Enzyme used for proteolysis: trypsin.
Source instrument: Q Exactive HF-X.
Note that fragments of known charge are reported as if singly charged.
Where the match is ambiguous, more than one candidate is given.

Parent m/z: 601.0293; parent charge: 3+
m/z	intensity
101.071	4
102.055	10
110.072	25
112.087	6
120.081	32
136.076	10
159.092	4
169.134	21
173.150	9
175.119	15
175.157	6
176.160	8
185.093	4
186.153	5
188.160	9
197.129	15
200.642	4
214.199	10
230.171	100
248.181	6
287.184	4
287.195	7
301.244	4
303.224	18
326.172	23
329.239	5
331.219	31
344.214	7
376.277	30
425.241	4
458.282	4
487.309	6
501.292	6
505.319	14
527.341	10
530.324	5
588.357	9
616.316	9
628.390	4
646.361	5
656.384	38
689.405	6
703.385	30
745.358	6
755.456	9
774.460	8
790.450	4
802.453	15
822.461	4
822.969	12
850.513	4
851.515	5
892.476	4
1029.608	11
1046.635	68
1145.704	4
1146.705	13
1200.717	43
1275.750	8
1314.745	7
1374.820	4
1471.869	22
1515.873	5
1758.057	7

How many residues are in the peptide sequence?
13 residues.

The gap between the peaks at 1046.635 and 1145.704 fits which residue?
It works out to 99.069, which fits valine (V) (residue mass 99.068).

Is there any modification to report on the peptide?
Yes, record a TMT 6/10/11-plex tag on the N-terminus and a TMT 6/10/11-plex tag on K11.

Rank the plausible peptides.
(+229.16)-TPVEVPVGGFK(+229.16)GR (prob. 99%)

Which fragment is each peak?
{"imm. E": 102.055, "imm. R-NH3": 112.087, "imm. F": 120.081, "y1": 175.119, "cleaved tag": 230.171, "a1": 303.224, "internal PVE": 326.172, "b1": 331.219, "internal PVEV": 425.241, "b3": 527.341, "a4": 628.390, "b4": 656.384, "b5": 755.456, "y6": 850.513, "y8-NH3": 1029.608, "y8": 1046.635, "y9": 1145.704}

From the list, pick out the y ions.
y1, y6, y8 and y9.

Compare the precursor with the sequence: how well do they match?
Calculated m/z: 601.0294; error: -0.2 ppm.

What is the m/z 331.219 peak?
Identity of m/z 331.219: b1 - the first residue (T), charge 1+.